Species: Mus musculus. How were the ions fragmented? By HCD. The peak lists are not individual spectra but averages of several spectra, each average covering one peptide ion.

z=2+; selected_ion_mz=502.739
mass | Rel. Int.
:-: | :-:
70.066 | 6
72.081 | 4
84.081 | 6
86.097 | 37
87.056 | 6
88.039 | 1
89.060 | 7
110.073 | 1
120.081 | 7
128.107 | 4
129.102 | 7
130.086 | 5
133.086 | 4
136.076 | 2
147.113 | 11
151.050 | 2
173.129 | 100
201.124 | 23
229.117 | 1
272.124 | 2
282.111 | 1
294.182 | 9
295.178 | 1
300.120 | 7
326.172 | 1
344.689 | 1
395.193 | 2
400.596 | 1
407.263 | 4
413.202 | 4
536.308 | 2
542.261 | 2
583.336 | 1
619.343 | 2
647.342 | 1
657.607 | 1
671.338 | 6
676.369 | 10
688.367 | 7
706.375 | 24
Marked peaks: 84.08 -> imm(K-17), 86.10 -> imm(L/I), 120.08 -> imm(F), 129.10 -> y1-18, 130.09 -> y1-17, 147.11 -> y1, 173.13 -> a2, 201.12 -> b2, 294.18 -> y2, 407.26 -> y3, 536.31 -> y4, 619.34 -> y5-18, 706.38 -> y6-98
Best candidate: SLS[Phospho]TEIFK
Certainty: 45%
Other contenders: SLS[Phospho]TELFK - 45%; SLST[Phospho]EIFK - 10%